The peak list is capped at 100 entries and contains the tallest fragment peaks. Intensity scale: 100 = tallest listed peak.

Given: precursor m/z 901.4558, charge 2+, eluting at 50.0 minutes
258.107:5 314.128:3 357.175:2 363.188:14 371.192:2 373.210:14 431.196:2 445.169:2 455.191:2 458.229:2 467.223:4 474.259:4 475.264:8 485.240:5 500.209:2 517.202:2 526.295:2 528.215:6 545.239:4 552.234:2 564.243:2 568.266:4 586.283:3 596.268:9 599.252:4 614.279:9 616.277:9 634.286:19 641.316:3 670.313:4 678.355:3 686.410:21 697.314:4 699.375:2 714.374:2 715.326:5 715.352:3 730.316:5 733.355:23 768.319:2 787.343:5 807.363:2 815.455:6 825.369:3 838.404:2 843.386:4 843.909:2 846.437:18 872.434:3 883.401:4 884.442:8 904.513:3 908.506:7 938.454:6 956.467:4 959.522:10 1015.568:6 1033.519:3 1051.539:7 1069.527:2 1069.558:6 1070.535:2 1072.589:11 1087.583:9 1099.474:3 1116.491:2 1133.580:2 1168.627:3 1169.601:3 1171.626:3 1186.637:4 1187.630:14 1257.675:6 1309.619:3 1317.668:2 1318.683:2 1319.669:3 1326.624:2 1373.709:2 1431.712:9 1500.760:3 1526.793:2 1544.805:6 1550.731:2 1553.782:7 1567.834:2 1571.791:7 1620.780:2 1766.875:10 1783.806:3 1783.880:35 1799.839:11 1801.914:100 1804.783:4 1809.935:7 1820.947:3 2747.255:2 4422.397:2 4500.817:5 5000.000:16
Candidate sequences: {"EQINETQLIVC(cam)TPEK": 0.99}
Modifications: carbamidomethylation on C11 | Formula: C76H128N20O28S | Error: +2.4 ppm | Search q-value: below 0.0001 | Precursor neutral mass: 1800.897 Da
Identified fragments:
* 258.107 = b2+
* 357.175 = internal-INE
* 371.192 = b3+
* 373.210 = y3+
* 467.223 = b4-H2O+
* 474.259 = y4+
* 485.240 = b4+
* 586.283 = a5+
* 596.268 = b5-H2O+
* 614.279 = b5+
* 616.277 = y5-H2O+
* 634.286 = y5+
* 697.314 = b6-H2O+
* 715.326 = b6+
* 715.352 = y6-H2O+
* 733.355 = y6+
* 825.369 = b7-H2O+
* 843.386 = b7+
* 846.437 = y7+
* 938.454 = b8-H2O+
* 956.467 = b8+
* 959.522 = y8+
* 1051.539 = b9-H2O+
* 1069.558 = b9+
* 1087.583 = y9+
* 1168.627 = b10+
* 1317.668 = y11+
* 1318.683 = y11+ isotope
* 1431.712 = y12+
* 1526.793 = y13-H2O+
* 1544.805 = y13+

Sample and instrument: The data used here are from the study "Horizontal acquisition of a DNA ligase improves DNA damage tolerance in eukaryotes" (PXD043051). The sample was obtained from Adineta vaga. Experimental condition: material: whole animal soluble protein extract. The proteins underwent trypsin digestion. What were the spectra measured on? timsTOF Pro.